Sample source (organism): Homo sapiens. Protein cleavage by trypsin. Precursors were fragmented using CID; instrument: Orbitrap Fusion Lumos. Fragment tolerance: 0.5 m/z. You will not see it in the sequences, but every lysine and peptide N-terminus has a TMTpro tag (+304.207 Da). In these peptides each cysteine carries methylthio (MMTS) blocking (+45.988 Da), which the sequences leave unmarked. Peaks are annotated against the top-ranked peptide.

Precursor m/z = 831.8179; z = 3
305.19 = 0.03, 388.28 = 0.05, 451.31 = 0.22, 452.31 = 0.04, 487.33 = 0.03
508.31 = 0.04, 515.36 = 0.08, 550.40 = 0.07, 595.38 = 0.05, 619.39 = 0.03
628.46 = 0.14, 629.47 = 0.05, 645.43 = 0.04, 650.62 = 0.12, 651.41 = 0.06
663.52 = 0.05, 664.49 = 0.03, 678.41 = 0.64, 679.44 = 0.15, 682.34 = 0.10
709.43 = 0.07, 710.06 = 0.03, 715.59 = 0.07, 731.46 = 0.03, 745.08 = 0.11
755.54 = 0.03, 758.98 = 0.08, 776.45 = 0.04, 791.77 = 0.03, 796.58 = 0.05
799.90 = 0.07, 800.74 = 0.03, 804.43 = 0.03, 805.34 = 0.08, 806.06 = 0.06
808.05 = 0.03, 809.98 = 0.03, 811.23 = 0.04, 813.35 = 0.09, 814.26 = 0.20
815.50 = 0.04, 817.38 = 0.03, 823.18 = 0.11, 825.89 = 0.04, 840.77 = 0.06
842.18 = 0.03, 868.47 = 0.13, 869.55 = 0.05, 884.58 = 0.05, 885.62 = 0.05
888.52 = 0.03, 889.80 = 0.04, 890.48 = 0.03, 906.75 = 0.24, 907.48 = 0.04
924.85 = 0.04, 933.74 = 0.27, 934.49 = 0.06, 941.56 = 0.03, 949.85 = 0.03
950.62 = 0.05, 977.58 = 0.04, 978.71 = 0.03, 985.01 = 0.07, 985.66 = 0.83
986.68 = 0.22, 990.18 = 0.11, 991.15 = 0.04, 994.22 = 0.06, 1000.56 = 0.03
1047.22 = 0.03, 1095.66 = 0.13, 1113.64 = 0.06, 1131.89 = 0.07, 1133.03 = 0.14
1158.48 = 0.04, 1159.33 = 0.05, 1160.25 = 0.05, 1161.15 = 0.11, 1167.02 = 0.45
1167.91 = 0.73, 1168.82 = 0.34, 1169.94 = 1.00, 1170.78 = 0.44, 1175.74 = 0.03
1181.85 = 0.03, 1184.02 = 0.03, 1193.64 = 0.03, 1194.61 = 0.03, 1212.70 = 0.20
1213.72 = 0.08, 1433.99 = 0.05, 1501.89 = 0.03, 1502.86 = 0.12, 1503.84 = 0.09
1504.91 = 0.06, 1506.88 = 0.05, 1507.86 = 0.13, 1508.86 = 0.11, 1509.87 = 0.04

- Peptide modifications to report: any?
  No, none.

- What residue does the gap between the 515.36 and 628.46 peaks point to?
  The residue mass of leucine or isoleucine (L/I) is 113.08, which matches the gap of 113.10.

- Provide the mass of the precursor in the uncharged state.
  2492.432 Da, from (m/z − 1.00728) × 3.

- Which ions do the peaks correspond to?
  [(933.74, "y12^2"), (906.75, "b11^2"), (451.31, "y1"), (628.46, "b3"), (868.47, "y6"), (990.18, "y13^2"), (682.34, "y4"), (813.35, "b9^2"), (758.98, "y9^2"), (515.36, "b2"), (595.38, "y3"), (796.58, "b5-18"), (869.55, "y6 M+1"), (629.47, "b3 M+1"), (977.58, "b6"), (508.31, "y2"), (452.31, "y1 M+1"), (842.18, "b10^2"), (978.71, "b6 M+1"), (1193.64, "b8"), (487.33, "a2"), (1194.61, "b8 M+1")]

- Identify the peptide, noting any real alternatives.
  PLISVYSEKGESSGK, 0.99

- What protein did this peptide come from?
  Large ribosomal subunit protein uL4 (RPL4, P36578), residues 6 to 20.

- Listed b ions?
  b2, b3, b6, b8, b9, b10 and b11.